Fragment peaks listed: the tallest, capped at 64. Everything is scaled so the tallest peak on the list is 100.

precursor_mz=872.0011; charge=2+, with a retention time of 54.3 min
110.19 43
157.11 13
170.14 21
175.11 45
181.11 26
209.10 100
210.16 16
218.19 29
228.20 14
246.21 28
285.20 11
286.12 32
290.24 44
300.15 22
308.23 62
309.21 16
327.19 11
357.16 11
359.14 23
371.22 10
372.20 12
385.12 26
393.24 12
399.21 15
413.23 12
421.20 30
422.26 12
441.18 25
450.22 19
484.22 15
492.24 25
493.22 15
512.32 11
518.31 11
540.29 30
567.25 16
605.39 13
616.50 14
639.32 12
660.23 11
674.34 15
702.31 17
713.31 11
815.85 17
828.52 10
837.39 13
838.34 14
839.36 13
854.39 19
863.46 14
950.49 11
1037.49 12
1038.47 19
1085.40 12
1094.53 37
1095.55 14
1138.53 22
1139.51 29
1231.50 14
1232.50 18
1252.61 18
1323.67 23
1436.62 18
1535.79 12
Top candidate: HAVIALTSIYGVGK(cam)TR
Estimated probability: 0.70
Lower-ranked matches: none found
Observed mass: 1741.988 Da
Peak assignments:
mz,ion
175.11,y1
518.31,y4
674.34,y6
837.39,y7
950.49,y8
1037.49,y9
1138.53,y10
209.10,b2
308.23,b3
421.20,b4
492.24,b5
605.39,b6
157.11,y1-H2O
290.24,b3-H2O
181.11,a2
393.24,a4
422.26,b4 iso1

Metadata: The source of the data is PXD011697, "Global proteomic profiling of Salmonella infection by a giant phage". The sample material stems from Salmonella phage SPN3US. Conditions of this sample: material: cells; medium: M9CA medium with glucose. Proteins were subjected to digestion with trypsin. The measurements were made on Orbitrap Fusion Lumos. Fragment masses are of low resolution, good to about 0.5 m/z.